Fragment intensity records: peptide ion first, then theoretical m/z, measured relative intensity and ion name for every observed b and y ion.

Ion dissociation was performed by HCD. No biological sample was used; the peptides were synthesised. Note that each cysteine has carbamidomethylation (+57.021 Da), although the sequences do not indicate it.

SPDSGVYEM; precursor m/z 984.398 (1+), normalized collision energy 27
185.092 4 b2+
279.101 3 y2+
300.119 23 b3+
387.151 12 b4+
442.164 9 y3+
444.173 41 b5+
541.233 1 y4+
543.241 100 b6+
598.254 1 y5+
685.286 4 y6+
706.304 34 b7+
800.313 1 y7+
835.347 35 b8+
897.366 6 y8+

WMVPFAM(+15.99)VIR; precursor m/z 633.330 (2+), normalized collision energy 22
175.119 1 y1+
288.203 1 y2+
318.127 66 b2+
376.710 1 y6++
387.271 1 y3+
417.195 39 b3+
425.236 20 y7++
474.770 19 y8++
514.248 1 b4+
534.307 1 y4+
540.291 1 y9++
605.344 2 y5+
661.317 1 b5+
732.354 1 b6+
752.412 2 y6+
849.465 100 y7+
948.534 20 y8+
978.458 1 b8+
1079.574 3 y9+
1091.542 1 b9+

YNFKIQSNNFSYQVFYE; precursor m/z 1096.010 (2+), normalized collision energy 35
148.060 19 y1+
278.114 100 b2+
311.124 90 y2+
425.182 31 b3+
458.192 8 y3+
553.277 17 b4+
555.272 6 b9++
628.807 8 b10++
666.361 32 b5+
794.420 18 b6+
881.452 4 b7+
995.495 4 b8+
1082.483 5 y8+
1109.537 11 b9+
1196.526 4 y9+
1343.638 5 b11+

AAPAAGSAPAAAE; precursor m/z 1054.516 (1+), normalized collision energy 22
143.081 1 b2+
148.060 1 y1+
219.098 1 y2+
240.134 4 b3+
290.135 1 y3+
311.171 5 b4+
361.172 1 y4+
382.208 5 b5+
439.230 3 b6+
458.225 100 y5+
526.262 14 b7+
529.262 18 y6+
597.299 67 b8+
616.294 4 y7+
673.315 9 y8+
694.352 5 b9+
744.352 8 y9+
765.389 12 b10+
815.389 1 y10+
836.426 25 b11+
907.463 22 b12+
912.442 39 y11+
983.479 1 y12+

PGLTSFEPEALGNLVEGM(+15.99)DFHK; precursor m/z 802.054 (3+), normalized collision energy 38
147.113 44 y1+
155.081 87 b2+
268.166 56 b3+
284.172 65 y2+
369.213 30 b4+
431.240 43 y3+
456.245 20 b5+
546.263 23 y9++
546.267 23 y4+
603.314 13 b6+
732.356 100 b7+
750.324 39 y6+
879.367 58 y7+
958.452 46 b9+
978.435 46 y8+
1029.489 49 b10+
1142.573 10 b11+
1199.594 20 b12+
1262.583 14 y11+
1313.637 19 b13+

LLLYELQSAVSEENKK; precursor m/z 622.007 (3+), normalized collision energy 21
147.113 1 y1+
227.175 30 b2+
340.259 7 b3+
496.256 1 y9++
503.323 1 b4+
560.286 1 y10++
616.828 4 y11++
632.365 1 b5+
647.336 1 y5+
681.349 13 y12++
734.368 1 y6+
745.449 1 b6+
762.881 40 y13++
819.423 100 y14++
875.965 9 y15++
991.505 1 y9+

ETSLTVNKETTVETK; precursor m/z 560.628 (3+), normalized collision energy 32
147.113 20 y1+
231.098 13 b2+
238.639 1 y4++
248.160 65 y2+
289.163 1 y5++
318.130 1 b3+
339.687 1 y6++
377.203 22 y3+
431.214 5 b4+
468.256 16 y8++
476.271 18 y4+
501.759 1 b9++
525.277 46 y9++
574.812 33 y10++
577.319 31 y5+
625.335 100 y11++
631.330 2 b6+
678.367 41 y6+
681.877 17 y12++
725.393 45 y13++
775.917 9 y14++
807.409 45 y7+
873.468 4 b8+
935.504 19 y8+
1002.510 4 b9+
1049.547 27 y9+
1103.558 1 b10+
1148.616 5 y10+
1249.663 4 y11+

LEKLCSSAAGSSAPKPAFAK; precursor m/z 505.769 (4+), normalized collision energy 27
147.113 11 y1+
183.113 1 y3++
218.150 4 y2+
243.134 15 b2+
322.675 3 b5++
366.191 4 b6++
371.229 4 b3+
377.877 6 y12+++
379.732 10 y7++
401.556 3 y13+++
409.707 7 b7++
415.250 3 y8++
430.566 2 y14+++
445.226 7 b8++
458.766 7 y9++
480.745 2 b9++
484.313 3 b4+
502.282 10 y10++
512.921 3 y16+++
530.793 73 y11++
533.308 11 y5+
566.311 100 y12++
593.314 66 y18+++
596.287 2 b12++
601.830 59 y13++
625.321 3 b19+++
636.328 98 y19+++
644.344 7 b5+
645.346 29 y14++
688.862 17 y15++
731.376 5 b6+
758.456 26 y7+
768.877 10 y16++
818.408 5 b7+
825.419 12 y17++
829.493 4 y8+
889.445 5 b8+
916.525 3 y9+

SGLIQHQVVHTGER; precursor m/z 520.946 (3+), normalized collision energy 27
145.061 5 b2+
175.119 7 y1+
258.145 58 b3+
300.148 26 y5++
349.683 8 y6++
361.183 12 y3+
371.229 13 b4+
382.706 5 b7++
399.217 7 y7++
432.240 10 b8++
462.231 37 y4+
463.246 15 y8++
481.775 3 b9++
499.287 4 b5+
531.776 100 y9++
550.304 16 b10++
595.805 56 y10++
599.290 51 y5+
600.828 3 b11++
636.346 5 b6+
652.347 96 y11++
693.860 6 b13++
698.358 22 y6+
708.889 20 y12++
737.400 12 y13++
764.405 9 b7+
797.426 13 y7+
863.473 17 b8+
925.485 13 y8+
962.542 17 b9+
1062.544 4 y9+

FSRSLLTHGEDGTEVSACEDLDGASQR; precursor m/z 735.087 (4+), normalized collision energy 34
175.119 32 y1+
303.178 7 y2+
390.210 24 y3+
391.209 8 b3+
415.207 3 b11+++
461.247 9 y4+
471.761 3 b8++
500.272 8 b9++
518.268 100 y5+
564.793 17 b10++
622.307 30 b11++
633.295 74 y6+
650.818 19 b12++
701.341 30 b13++
704.409 16 b6+
746.379 36 y7+
765.863 90 b14++
805.457 17 b7+
815.397 31 b15++
826.368 4 b23+++
858.913 16 b16++
861.406 42 y8+
894.432 10 b17++
942.516 15 b8+
974.447 5 b18++
990.449 22 y9+
1096.482 8 b20++
1128.580 4 b10+
1150.479 16 y10+
1221.516 3 y11+
1243.607 6 b11+

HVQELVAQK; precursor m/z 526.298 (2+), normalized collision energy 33
147.113 45 y1+
237.135 100 b2+
275.171 21 y2+
304.164 8 b5++
346.208 52 y3+
353.698 7 b6++
365.193 13 b3+
389.216 2 b7++
445.277 19 y4+
453.246 11 b8++
494.236 59 b4+
558.361 15 y5+
607.320 82 b5+
687.404 15 y6+
706.388 67 b6+
777.425 47 b7+
815.462 63 y7+
905.484 8 b8+
914.531 34 y8+

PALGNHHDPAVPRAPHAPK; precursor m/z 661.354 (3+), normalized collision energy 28
147.113 5 y1+
169.097 10 b2+
244.166 49 y2+
282.181 3 b3+
315.203 8 y3+
421.699 4 b8++
505.744 4 b10++
570.835 100 y11++
590.305 5 b6+
628.349 3 y12++
696.878 11 y13++
765.900 4 b15++
834.429 19 b16++
842.390 51 b8+
850.940 10 y16++
869.948 56 b17++
873.505 10 y8+
907.482 4 y17++
1140.664 3 y11+